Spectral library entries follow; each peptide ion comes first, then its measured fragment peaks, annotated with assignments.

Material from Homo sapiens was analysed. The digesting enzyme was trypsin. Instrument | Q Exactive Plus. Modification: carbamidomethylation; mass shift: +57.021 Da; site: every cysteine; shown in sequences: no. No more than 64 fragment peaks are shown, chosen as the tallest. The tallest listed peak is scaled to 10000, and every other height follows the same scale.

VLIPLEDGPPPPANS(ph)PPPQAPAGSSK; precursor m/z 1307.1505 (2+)
• 129.102:280 (y1-H2O)
• 155.081:219 (internal-GP)
• 167.081:206
• 169.097:188 (internal-PA)
• 183.149:806 (internal-IP-CO)
• 185.164:508 (a2)
• 211.143:919 (internal-IP)
• 213.159:1304 (b2)
• 226.118:388 (internal-PQ)
• 234.144:245 (y2)
• 270.107:196 (internal-DGP)
• 295.138:214
• 310.211:314
• 313.150:252 (internal-PAGS)
• 321.176:311 (y3)
• 340.186:1277 (internal-PLE)
• 378.197:884 (y4)
• 449.221:337
• 455.212:2150 (internal-PLED)
• 477.243:353 (internal-PPPAN)
• 491.259:413 (internal-PPPQA)
• 512.234:518 (internal-PLEDG)
• 528.273:634 (y6-H2O)
• 546.287:5869 (y6)
• 609.286:894 (internal-PLEDGP)
• 617.323:2102 (y7)
• 643.320:1210
• 724.382:379
• 839.923:1937 (y18-H3PO4(2+))
• 842.434:1635 (y9)
• 868.438:535 (y19-H3PO4(2+))
• 888.917:1255 (y18(2+))
• 939.485:1969 (y10)
• 971.477:340
• 1018.525:1019 (y11-H2O)
• 1036.539:10000 (y11)
• 1085.522:674
• 1095.539:1021 (y23-H3PO4(2+))
• 1136.538:759
• 1154.542:1251
• 1219.605:579 (y13-H3PO4)
Assignment confidence: confident